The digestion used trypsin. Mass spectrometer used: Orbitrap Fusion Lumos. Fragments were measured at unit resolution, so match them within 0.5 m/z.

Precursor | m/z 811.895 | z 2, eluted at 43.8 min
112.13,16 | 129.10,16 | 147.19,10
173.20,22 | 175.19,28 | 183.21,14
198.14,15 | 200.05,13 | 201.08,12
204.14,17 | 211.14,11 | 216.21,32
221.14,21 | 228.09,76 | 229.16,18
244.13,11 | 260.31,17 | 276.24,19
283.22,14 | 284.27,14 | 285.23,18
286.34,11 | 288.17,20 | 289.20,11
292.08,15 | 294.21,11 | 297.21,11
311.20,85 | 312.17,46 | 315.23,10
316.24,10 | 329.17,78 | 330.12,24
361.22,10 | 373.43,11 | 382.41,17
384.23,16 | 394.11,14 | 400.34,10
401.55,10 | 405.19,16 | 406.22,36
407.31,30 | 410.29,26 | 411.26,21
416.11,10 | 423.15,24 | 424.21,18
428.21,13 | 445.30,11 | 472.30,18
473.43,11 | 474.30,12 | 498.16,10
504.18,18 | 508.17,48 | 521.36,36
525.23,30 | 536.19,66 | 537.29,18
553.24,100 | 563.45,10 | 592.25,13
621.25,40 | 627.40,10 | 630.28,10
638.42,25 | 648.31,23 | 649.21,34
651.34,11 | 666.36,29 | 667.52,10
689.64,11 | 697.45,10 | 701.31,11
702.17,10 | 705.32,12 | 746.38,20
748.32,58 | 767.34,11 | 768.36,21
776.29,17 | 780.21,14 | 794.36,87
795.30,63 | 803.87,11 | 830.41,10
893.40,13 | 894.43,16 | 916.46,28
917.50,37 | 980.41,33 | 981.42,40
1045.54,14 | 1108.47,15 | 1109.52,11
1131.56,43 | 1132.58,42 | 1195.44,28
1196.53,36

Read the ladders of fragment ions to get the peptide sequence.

The uncharged mass of the precursor at m/z 811.895 (2+) is 1621.775 Da.

Start at 19.018 (water plus a proton) and follow the y series from the C-terminus:
y1 175.19: +156.17 = R
y2 276.24: +101.05 = T
y3 423.15: +146.91 = possibly F, or M(+15.99)
y4 536.19: +113.04 = L/I
y5 651.34: +115.15 = D
y7 893.40: +242.06 = possibly E + L/I, or K/Q + N
y8 980.41: +87.01 = S
y9 1108.47: +128.06 = K/Q
y10 1195.44: +86.97 = S
The last y ion falls 427.34 short of MH+, which corresponds to a gap, not read here

Reading from the N-terminal end, the b series starts at a proton (1.007):
b2 228.09: +227.08 = possibly A + R, or K/Q + V, or L/I + N
b3 329.17: +101.08 = T
b4 428.21: +99.04 = V

What the steps support is (227.08 Da)TVS(K/Q)S(242.06 Da)DL(146.91 Da)TR; they leave the rest open. L stands for leucine or isoleucine, which have the same mass.

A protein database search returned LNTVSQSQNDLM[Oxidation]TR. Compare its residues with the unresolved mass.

227.08: LN, 227.127 by calculation
242.06: QN, 242.102 by calculation
146.91: M[Oxidation], 147.035 by calculation
Calculated mass 1621.773 Da; observed 1621.775 Da.

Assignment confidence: 99%
Explained peaks:
ion	m/z
b3-18	311.20
b3	329.17
b2	228.09
y4	536.19
y8	980.41
y1	175.19
y10	1195.44
b4-18	410.29
y3	423.15
y2	276.24
y4+i	537.29
y3-18	405.19
y9	1108.47
y7	893.40
a2	200.05
b4	428.21
b2-17	211.14
y9+i	1109.52
y5	651.34
b5-17	498.16